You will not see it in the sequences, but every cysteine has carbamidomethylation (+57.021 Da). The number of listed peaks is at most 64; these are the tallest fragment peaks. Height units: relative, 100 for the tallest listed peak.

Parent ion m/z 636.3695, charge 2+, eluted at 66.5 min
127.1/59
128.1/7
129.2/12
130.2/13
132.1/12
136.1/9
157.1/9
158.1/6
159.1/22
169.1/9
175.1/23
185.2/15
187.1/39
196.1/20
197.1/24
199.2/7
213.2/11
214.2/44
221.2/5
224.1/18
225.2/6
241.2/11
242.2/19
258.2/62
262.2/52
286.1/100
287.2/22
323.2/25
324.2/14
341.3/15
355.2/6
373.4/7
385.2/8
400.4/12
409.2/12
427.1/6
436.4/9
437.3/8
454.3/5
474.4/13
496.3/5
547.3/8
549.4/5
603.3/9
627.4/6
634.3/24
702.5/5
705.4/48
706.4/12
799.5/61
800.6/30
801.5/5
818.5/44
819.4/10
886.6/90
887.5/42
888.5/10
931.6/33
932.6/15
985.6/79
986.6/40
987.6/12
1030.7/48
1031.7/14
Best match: QIVILASGLDSR, probability 0.99
Modified residues: none | Formula: C55H98N16O18 | Error: -0.0 ppm | Intensity explained: 34% | Species: Mycolicibacterium smegmatis | Measured neutral mass: 1270.724 Da | Order not fixed by the main ion series: Q1-I2, G8-D10
Peaks accounted for: 175.1: y1; 262.2: y2; 547.3: y5; 634.3: y6; 705.4: y7; 818.5: y8; 931.6: y9; 1030.7: y10; 242.2: b2; 341.3: b3; 454.3: b4; 157.1: y1-18; 224.1: b2-18; 323.2: b3-18; 436.4: b4-18; 549.4: b5-18; 214.2: a2; 627.4: p-18^2; 706.4: y7 13C; 819.4: y8 13C; 932.6: y9 13C; 1031.7: y10 13C

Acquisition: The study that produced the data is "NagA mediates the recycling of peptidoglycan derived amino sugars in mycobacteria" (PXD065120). This one is from Mycolicibacterium smegmatis. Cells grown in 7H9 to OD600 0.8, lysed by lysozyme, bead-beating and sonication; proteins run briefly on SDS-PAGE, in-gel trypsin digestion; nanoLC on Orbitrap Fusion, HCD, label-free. The sample: material: whole cells; medium: Middlebrook 7H9; time: mid-exponential phase (OD600 0.8); genotype: wild type. The proteins were cleaved with trypsin. The experiment used Orbitrap Fusion as its mass spectrometer. Low-resolution MS/MS; allow 0.5 m/z on fragment masses.